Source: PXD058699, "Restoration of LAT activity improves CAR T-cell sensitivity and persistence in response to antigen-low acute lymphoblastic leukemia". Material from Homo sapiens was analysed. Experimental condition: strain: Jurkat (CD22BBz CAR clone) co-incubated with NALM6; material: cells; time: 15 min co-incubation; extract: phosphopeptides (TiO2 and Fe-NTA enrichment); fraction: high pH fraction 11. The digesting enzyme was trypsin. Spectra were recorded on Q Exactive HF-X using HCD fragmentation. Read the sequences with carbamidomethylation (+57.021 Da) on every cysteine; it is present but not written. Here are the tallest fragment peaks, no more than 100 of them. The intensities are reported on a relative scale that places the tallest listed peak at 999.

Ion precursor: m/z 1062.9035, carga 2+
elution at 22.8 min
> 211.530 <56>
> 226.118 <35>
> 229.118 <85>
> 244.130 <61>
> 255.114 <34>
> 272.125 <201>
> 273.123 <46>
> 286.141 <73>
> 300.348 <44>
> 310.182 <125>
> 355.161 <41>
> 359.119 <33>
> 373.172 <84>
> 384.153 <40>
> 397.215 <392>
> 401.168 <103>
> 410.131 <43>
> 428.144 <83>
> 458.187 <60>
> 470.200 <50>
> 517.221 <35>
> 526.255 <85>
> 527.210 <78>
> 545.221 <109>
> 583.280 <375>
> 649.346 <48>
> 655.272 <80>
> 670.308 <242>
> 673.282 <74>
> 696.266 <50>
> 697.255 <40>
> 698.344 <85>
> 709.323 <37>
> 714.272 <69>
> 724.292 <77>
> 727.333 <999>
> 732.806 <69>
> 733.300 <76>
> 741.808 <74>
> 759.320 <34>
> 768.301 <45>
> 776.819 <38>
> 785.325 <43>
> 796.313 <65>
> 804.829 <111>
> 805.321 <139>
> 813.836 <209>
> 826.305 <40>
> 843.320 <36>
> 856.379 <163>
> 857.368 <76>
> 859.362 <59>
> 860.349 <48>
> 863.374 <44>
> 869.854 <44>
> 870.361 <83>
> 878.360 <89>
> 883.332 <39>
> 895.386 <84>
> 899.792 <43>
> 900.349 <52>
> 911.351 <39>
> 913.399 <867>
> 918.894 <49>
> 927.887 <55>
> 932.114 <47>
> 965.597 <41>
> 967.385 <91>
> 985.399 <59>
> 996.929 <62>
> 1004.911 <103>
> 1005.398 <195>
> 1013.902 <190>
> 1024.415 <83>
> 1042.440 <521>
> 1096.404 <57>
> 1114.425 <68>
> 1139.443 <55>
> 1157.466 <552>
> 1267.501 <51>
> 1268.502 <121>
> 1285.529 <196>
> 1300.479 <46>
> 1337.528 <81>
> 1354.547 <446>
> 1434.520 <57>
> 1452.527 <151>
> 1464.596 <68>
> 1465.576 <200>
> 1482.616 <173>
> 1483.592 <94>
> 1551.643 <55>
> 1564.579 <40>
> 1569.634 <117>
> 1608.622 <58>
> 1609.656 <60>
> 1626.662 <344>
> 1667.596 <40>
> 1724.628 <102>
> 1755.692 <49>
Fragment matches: 229.12 = int VE, 244.13 = a3, 272.13 = b3, 286.14 = int VEG, 310.18 = y2, 373.17 = a4, 397.22 = y3, 401.17 = b4, 458.19 = b5, 526.26 = y4, 527.21 = b6-H2O, 545.22 = b6, 583.28 = y5, 655.27 = b7-H2O, 670.31 = y6, 673.28 = b7, 709.32 = y7-H2O, 727.33 = y7, 741.81 = y14-H3PO4++, 785.33 = y15-H3PO4++, 813.84 = y16-H3PO4++, 856.38 = y8, 870.36 = b9-H3PO4, 878.36 = y17-H3PO4++, 895.39 = y9-H2O, 913.40 = y9, 927.89 = y18-H3PO4++, 985.40 = b10-H3PO4, 1013.90 = prec-H3PO4++, 1042.44 = y10, 1114.43 = b11-H3PO4, 1139.44 = y11-H2O, 1157.47 = y11, 1267.50 = y12-H2O, 1268.50 = y12-NH3, 1285.53 = y12, 1300.48 = b13-H3PO4, 1354.55 = y13-H3PO4, 1434.52 = y13-H2O, 1452.53 = y13, 1482.62 = y14-H3PO4, 1569.63 = y15-H3PO4, 1626.66 = y16-H3PO4, 1667.60 = y15, 1724.63 = y16, 1755.69 = y17-H3PO4
Sequences that fit:
* GDVEGSQS[+79.9663]QDEGEGSGESER[+6.0201] (confident, 99%)
Modified residues: phosphorylation on S8 and a heavy SILAC label on R20
Monoisotopic mass: 2123.7860 Da
Precursor mass error: +3.0 ppm
Share of listed intensity explained: 71%
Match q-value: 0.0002
Order not fixed by the main ion series: G1-V3, E19-R20